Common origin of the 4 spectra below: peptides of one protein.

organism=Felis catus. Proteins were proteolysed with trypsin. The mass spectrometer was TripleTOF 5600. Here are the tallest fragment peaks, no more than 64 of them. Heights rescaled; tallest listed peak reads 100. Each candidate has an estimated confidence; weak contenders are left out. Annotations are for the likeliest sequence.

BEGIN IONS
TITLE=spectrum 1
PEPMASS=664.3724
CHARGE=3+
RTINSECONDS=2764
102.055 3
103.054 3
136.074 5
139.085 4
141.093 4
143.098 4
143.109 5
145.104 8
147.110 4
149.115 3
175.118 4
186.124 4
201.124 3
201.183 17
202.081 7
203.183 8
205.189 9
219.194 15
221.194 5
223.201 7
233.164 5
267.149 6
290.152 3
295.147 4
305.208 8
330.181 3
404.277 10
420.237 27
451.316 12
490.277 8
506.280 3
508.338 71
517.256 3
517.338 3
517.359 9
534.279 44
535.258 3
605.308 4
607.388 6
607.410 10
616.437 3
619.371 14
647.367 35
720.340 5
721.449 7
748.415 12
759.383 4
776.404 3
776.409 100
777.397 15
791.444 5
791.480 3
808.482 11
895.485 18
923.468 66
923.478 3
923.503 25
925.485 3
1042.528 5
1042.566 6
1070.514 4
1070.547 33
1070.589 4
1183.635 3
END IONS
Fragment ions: 451.316 [y1], 508.338 [y2], 607.410 [y3], 721.449 [y4], 808.482 [y5], 420.237 [b1], 534.279 [b2], 647.367 [b3], 776.409 [b4], 923.478 [b5], 1070.547 [b6], 1183.635 [b7], 517.256 [b2-NH3], 759.383 [b4-NH3], 506.280 [a2], 619.371 [a3], 748.415 [a4], 895.485 [a5], 201.124 [internal LS], 202.081 [internal SN], 267.149 [internal FF-CO], 295.147 [internal FF], 102.055 [E immonium]
Leading candidate: [iTRAQ8plex]-DNLEFFLSNVGK[iTRAQ8plex]
Probability: 0.99
Runners-up: n/a

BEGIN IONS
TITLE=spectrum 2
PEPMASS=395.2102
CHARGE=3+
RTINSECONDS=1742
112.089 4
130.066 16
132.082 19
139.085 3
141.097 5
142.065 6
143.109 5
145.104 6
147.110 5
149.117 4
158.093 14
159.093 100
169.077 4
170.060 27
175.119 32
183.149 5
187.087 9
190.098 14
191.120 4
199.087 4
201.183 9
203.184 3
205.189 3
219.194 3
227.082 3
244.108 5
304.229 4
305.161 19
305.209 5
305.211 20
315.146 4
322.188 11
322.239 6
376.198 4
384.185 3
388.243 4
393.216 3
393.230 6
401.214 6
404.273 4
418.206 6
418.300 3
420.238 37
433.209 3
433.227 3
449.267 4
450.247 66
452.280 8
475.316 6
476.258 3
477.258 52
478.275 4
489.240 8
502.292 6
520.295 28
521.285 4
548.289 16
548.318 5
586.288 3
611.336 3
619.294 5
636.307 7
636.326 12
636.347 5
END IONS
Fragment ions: 175.119 [y1], 322.188 [y2], 393.230 [y3], 450.247 [y4], 636.326 [y5], 420.238 [b1], 477.258 [b2], 548.289 [b3], 158.093 [y1-NH3], 305.161 [y2-NH3], 376.198 [y3-NH3], 433.227 [y4-NH3], 619.294 [y5-NH3], 449.267 [a2], 520.295 [a3], 244.108 [internal WG], 315.146 [internal GAW], 159.093 [W immonium], 305.211 [cleaved tag]
Leading candidate: [iTRAQ8plex]-DGAWGAFR
Probability: 0.99
Runners-up: n/a

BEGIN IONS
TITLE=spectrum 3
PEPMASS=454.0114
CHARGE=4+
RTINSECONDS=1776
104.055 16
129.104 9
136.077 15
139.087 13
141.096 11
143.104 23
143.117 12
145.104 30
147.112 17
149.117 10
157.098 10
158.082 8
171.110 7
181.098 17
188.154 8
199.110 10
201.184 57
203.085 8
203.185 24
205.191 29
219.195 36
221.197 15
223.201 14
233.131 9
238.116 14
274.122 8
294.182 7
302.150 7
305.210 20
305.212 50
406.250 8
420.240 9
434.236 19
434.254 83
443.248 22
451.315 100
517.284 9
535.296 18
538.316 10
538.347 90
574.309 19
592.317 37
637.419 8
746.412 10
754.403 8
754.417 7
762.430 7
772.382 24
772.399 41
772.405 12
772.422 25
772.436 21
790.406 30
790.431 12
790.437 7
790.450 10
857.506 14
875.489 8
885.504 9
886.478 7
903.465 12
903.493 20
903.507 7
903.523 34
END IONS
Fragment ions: 451.315 [y1], 538.347 [y2], 637.419 [y3], 434.254 [b1], 535.296 [b2], 592.317 [b3], 790.431 [b5], 903.507 [b6], 517.284 [b2-H2O], 574.309 [b3-H2O], 772.422 [b5-H2O], 885.504 [b6-H2O], 762.430 [a5], 274.122 [internal MAA], 104.055 [M immonium], 305.212 [cleaved tag]
Leading candidate: [iTRAQ8plex]-ETGPTLMAAVSK[iTRAQ8plex]
Probability: 0.99
Runners-up: n/a

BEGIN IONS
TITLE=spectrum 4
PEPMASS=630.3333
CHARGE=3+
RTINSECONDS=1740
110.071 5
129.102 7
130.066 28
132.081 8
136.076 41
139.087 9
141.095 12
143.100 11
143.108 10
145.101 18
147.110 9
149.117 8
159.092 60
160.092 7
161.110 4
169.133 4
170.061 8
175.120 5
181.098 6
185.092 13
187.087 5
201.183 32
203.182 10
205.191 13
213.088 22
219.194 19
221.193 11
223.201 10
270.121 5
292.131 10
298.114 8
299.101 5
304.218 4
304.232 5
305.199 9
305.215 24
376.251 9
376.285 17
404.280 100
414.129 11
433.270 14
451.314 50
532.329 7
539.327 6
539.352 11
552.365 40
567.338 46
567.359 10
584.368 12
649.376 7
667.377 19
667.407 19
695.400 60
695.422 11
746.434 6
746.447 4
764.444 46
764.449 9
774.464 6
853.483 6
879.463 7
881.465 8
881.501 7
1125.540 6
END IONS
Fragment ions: 451.314 [y1], 552.365 [y2], 667.377 [y3], 764.444 [y4], 879.463 [y5], 404.280 [b1], 567.338 [b2], 695.400 [b3], 881.465 [b4], 1125.540 [b6], 649.376 [y3-H2O], 746.434 [y4-H2O], 376.285 [a1], 539.352 [a2], 667.407 [a3], 853.483 [a4], 136.076 [Y immonium], 159.092 [W immonium]
Leading candidate: [iTRAQ8plex]-VYQWEDPDTK[iTRAQ8plex]
Probability: 0.99
Runners-up: n/a

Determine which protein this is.
Fatty acid synthase (FASN, A0ABI7YDG3).